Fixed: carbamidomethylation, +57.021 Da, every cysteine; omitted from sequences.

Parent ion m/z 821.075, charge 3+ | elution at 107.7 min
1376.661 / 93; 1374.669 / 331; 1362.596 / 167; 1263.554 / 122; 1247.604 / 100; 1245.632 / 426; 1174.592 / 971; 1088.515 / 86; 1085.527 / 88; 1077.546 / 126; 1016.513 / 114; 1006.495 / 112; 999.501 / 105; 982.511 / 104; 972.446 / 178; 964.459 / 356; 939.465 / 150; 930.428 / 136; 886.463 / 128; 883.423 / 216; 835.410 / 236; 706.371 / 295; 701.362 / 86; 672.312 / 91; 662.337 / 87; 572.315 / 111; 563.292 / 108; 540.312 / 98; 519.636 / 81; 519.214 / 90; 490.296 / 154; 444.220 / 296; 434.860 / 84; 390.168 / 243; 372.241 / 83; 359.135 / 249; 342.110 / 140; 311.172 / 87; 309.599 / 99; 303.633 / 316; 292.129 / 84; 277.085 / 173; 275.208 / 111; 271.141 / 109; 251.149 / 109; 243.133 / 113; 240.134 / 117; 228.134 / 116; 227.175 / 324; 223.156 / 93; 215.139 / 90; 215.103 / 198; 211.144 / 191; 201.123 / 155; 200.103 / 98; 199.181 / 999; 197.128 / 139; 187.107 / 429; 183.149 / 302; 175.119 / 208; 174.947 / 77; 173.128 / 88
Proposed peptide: LLWGDIM[Oxidation]ELEAPLEESESQKK [confident]
Modifications: oxidation on M7; Chemical formula: C108H173N25O38S; Calculated mass: 2460.2094 Da; Explained intensity: 43%; Backbone bonds with an ion: 10 of 20; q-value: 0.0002; Protein match: ATP-dependent RNA helicase DDX50 (DDX50, Q9BQ39); Residues: 5-25; Taxon: Homo sapiens; Residues whose order the peaks leave open: W3-L9, S16-E17, S18-Q19
Fragment matches: a2 199.181 | b2 227.175 | y2 275.208 | WGD internal 359.135 | IM[Oxidation]E internal 390.168 | y4 490.296 | M[Oxidation]ELE internal 519.214 | y6 706.371 | y7 835.410 | y8 964.459 | y9 1077.546 | y10 1174.592 | y11 1245.632 | y12 1374.669

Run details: The study's record names Caenorhabditis elegans and Homo sapiens. Digestion was done with trypsin. Measured on Q Exactive HF (HCD).